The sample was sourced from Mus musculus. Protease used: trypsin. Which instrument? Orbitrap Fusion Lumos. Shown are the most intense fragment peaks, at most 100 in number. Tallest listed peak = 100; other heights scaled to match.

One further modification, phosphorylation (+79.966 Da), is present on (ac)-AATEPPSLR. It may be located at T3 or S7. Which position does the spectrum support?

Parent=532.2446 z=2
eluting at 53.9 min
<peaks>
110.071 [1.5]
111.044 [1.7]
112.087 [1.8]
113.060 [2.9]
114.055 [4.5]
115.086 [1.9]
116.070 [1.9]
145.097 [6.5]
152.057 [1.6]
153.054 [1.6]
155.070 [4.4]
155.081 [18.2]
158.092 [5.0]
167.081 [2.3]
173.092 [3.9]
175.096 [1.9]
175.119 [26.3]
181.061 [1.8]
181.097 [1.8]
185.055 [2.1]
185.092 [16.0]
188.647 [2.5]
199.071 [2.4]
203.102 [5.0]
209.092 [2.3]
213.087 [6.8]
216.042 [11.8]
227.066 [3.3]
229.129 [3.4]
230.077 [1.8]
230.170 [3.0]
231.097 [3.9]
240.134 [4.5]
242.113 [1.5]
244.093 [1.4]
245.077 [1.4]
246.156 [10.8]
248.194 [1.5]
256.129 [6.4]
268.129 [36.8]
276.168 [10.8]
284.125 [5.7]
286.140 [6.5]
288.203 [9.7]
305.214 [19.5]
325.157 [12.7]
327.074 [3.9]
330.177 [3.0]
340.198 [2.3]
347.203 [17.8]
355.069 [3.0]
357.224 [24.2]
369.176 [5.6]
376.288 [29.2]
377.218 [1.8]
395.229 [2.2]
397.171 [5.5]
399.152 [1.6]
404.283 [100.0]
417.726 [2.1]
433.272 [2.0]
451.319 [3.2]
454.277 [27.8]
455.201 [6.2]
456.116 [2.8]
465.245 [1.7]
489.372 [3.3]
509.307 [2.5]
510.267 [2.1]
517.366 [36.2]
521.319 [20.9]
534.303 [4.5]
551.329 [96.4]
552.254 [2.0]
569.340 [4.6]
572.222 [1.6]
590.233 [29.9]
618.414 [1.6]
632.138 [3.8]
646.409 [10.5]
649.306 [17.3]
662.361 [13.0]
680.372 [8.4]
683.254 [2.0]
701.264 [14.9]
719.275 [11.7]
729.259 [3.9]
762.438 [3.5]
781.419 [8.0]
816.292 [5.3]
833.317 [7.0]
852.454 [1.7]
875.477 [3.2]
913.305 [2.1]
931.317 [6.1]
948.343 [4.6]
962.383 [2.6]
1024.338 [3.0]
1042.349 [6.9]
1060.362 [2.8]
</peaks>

The modification is placed on S7, which gives (ac)-AATEPPS(ph)LR. Compatible with b3 at 286.140, y5 2+ at 325.157 and y5 at 649.306: S7. Not compatible: T3.

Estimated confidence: 99%
Peak annotations: 551.329 y5-H3PO4 | 268.129 b3-H2O | 454.277 y4-H3PO4 | 175.119 y1 | 357.224 y3-H3PO4 | 649.306 y5 | 185.092 b2 | 325.157 y5 2+ | 276.168 y5-H3PO4 2+ | 288.203 y2 | 680.372 y6-H3PO4 | 781.419 y7-H3PO4 | 286.140 b3 | 455.201 y3 | 397.171 b4-H2O | 158.092 y1-NH3 | 114.055 b1 | 167.081 b2-H2O | 552.254 y4 | 112.087 imm. R-NH3 | 852.454 y8-H3PO4